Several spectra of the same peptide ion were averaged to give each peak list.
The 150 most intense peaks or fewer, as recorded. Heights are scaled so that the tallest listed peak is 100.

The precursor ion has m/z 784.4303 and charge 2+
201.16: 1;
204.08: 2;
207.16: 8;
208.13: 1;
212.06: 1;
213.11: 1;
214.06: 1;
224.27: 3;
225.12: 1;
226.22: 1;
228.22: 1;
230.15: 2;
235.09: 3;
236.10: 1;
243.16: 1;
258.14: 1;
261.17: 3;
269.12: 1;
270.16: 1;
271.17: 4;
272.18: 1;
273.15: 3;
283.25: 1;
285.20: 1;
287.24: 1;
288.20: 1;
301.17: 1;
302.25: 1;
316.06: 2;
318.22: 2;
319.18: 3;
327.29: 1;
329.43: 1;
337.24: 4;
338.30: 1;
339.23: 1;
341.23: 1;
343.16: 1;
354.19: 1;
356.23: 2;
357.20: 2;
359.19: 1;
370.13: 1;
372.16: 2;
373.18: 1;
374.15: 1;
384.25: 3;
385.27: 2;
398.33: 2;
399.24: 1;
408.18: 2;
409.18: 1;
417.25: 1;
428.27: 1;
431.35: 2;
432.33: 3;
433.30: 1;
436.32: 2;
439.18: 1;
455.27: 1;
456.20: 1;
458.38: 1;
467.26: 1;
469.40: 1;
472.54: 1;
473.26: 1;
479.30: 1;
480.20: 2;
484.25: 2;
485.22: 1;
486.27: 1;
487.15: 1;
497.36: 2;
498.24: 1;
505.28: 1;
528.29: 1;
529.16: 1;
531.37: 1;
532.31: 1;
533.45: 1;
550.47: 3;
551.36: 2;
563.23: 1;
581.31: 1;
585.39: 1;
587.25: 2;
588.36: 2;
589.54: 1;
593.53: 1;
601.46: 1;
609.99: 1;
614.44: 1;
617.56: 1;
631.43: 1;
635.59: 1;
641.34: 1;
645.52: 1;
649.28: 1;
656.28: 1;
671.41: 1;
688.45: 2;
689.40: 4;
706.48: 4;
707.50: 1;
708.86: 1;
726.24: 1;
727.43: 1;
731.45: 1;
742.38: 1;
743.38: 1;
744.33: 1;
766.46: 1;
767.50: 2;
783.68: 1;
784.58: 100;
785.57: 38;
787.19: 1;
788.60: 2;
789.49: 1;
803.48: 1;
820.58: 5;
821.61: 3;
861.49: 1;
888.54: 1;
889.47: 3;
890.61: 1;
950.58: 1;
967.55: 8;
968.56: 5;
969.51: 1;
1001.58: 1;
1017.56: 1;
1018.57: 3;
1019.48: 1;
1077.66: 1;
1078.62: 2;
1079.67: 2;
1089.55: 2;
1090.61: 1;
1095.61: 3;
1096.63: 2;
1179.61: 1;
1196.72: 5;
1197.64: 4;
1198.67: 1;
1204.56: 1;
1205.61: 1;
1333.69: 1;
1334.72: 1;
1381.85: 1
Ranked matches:
1. VSGQTQFNGVNVL[+6.0201]AK | 99%
Theoretical neutral mass: 1566.8461 Da
Share of listed intensity explained: 20%
Backbone bonds with an ion: 9 of 14
Species: Escherichia coli
Residues whose order the peaks leave open: V1-S2, G3-Q4, G9-V10, L13-K15
Peaks accounted for:
201.16  y2-NH3+
226.22  b3-H2O+
319.18  y3-H2O+
337.24  y3+
354.19  b4-H2O+
372.16  b4+
436.32  y4+
455.27  b5-H2O+
473.26  b5+
550.47  y5+
601.46  b6+
631.43  y6-H2O+
706.48  y7+
707.50  y7+ isotope
803.48  y8-NH3+
820.58  y8+
821.61  y8+ isotope
950.58  y9-NH3+
967.55  y9+
968.56  y9+ isotope
1018.57  b10+
1019.48  b10+ isotope
1078.62  y10-NH3+
1095.61  y10+
1096.63  y10+ isotope
1196.72  y11+
1197.64  y11+ isotope
1333.69  b13-NH3+
1334.72  b13-NH3+ isotope
1381.85  y13+

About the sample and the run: The biological source of the sample is Escherichia coli. Ion dissociation was performed by HCD. Fragment tolerance: 0.5 m/z.